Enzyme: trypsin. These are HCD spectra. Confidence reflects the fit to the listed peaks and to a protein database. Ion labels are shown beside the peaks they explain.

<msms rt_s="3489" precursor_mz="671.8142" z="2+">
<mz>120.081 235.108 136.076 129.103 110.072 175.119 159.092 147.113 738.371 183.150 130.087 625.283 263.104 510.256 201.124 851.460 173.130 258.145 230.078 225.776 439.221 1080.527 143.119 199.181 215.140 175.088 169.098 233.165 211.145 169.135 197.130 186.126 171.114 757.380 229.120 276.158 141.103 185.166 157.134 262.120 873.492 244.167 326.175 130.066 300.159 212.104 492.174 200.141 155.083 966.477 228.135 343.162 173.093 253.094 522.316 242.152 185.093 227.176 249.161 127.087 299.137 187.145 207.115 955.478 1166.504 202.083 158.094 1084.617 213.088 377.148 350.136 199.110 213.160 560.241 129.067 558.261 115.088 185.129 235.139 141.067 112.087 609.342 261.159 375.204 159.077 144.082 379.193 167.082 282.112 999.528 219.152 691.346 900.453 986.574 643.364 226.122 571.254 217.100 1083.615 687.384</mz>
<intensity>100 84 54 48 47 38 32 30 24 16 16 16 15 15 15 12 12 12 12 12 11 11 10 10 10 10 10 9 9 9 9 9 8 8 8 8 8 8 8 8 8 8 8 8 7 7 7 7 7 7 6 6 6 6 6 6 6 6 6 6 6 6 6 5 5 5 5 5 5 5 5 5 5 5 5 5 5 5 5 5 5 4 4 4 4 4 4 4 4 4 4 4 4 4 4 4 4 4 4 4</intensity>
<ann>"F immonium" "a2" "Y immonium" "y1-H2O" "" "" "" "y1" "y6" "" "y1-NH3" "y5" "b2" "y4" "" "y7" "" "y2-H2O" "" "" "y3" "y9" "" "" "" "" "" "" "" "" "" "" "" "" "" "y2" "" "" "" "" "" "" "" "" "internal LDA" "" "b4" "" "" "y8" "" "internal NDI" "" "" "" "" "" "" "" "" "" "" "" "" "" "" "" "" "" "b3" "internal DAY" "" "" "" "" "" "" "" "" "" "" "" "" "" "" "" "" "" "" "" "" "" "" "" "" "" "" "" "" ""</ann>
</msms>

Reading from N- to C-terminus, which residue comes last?
K, that is, lysine.

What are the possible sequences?
* DFNDILDAYEK - high, 99%

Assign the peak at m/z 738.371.
Assignment for m/z 738.371: y6, i.e. the last 6 residues (LDAYEK), charge 1+.

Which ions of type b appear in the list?
b2, b3 and b4.

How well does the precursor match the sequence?
m/z calculated: 671.8117. Resulting error: +3.7 ppm.

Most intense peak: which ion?
Assignment for m/z 120.081: F immonium, i.e. the immonium ion of phenylalanine.